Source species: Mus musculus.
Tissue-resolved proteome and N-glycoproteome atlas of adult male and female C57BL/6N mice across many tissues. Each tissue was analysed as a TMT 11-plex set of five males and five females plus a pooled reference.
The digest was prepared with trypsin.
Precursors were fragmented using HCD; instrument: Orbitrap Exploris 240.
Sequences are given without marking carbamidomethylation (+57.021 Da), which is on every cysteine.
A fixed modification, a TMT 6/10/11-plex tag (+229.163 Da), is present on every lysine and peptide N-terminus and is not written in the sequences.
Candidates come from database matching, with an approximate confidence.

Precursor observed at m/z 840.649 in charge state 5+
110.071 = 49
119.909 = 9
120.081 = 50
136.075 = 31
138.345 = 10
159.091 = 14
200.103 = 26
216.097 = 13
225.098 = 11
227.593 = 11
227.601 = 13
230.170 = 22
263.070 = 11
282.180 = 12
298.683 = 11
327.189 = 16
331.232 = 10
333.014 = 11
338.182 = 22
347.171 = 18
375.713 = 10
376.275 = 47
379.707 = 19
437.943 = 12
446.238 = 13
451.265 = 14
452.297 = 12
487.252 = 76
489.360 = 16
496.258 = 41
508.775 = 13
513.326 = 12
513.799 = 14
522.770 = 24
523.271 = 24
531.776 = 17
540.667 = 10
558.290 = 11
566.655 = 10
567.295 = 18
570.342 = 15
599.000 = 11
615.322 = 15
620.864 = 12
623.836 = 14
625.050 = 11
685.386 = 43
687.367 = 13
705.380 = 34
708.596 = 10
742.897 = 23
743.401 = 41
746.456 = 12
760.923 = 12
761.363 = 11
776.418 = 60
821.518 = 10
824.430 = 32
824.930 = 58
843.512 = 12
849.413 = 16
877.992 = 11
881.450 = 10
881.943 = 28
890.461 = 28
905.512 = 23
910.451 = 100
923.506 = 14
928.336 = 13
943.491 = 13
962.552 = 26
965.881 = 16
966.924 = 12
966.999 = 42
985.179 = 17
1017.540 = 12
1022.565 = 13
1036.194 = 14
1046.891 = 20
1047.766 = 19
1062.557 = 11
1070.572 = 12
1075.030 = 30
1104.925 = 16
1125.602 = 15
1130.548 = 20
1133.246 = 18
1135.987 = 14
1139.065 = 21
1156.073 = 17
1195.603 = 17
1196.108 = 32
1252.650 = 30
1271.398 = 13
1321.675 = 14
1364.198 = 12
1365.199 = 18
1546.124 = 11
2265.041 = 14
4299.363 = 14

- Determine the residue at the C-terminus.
  Lysine, i.e. K.

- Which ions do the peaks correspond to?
  376.275 y1 | 489.360 y2 | 513.799 y6++ | 570.342 y7++ | 620.864 y8++ | 685.386 y9++ | 742.897 y10++ | 824.430 y11++ | 881.943 y12++ | 910.451 y13++ | 966.999 y14++ | 1075.030 y16++ | 1139.065 y17++ | 1195.603 y18++ | 1364.198 y21++ | 985.179 y23+++ | 1252.650 y31+++ | 705.380 b4 | 776.418 b5 | 890.461 b6 | 1062.557 b8 | 905.512 b15++ | 1130.548 y17-NH3++ | 687.367 b4-H2O | 1125.602 b19-NH3++ | 338.182 internal ISH | 451.265 internal LISH | 110.071 immonium H | 136.075 immonium Y | 230.170 cleaved tag | 743.401 y10++ isotope | 824.930 y11++ isotope | 1196.108 y18++ isotope

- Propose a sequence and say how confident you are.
  LTCTANTAALLISHLLQSEIGDYDETLDREHLK, probability 0.99